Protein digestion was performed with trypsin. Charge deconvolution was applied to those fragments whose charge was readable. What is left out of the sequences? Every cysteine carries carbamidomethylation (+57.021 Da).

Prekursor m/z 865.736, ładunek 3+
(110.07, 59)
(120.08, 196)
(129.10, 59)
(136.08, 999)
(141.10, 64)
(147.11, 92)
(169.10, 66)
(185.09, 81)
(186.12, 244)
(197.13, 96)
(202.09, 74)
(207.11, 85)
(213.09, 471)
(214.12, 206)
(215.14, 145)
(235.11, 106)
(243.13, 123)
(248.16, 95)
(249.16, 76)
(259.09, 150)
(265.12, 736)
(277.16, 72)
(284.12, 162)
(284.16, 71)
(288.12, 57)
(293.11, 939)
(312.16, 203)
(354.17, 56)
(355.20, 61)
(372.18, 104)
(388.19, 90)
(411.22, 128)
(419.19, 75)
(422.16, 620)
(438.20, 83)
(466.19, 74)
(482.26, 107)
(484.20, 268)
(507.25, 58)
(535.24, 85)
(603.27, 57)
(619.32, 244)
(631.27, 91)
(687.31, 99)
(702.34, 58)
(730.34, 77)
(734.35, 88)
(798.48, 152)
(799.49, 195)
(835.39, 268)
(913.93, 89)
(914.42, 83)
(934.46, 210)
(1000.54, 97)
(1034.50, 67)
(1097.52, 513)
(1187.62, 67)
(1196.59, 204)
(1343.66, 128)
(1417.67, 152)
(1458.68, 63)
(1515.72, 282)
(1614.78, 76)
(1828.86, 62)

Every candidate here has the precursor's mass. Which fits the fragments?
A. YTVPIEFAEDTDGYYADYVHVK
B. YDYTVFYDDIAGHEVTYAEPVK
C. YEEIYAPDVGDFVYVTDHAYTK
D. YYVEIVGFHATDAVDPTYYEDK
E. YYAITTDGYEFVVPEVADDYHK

The answer is C.

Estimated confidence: very strong
Annotated peaks: 147.11 = y1, 248.16 = y2, 411.22 = y3, 482.26 = y4, 619.32 = y5, 734.35 = y6, 835.39 = y7, 934.46 = y8, 1097.52 = y9, 1196.59 = y10, 1343.66 = y11, 1458.68 = y12, 1515.72 = y13, 1614.78 = y14, 913.93 = y16++, 293.11 = b2, 422.16 = b3, 535.24 = b4, 129.10 = y1-H2O, 265.12 = a2, 507.25 = a4, 141.10 = internal AP-CO, 169.10 = internal AP, 185.09 = internal PD-CO, 207.11 = internal YA-CO, 213.09 = internal PD, 215.14 = internal EI-CO, 235.11 = internal YA, 243.13 = internal EI, 249.16 = internal IY-CO, 259.09 = internal EE, 277.16 = internal IY, 284.12 = internal APD, 312.16 = internal PDV, 354.17 = internal EEI-H2O, 372.18 = internal EEI, 419.19 = internal VGDF, 484.20 = internal PDVGD, 631.27 = internal PDVGDF, 110.07 = immonium H, 120.08 = immonium F, 136.08 = immonium Y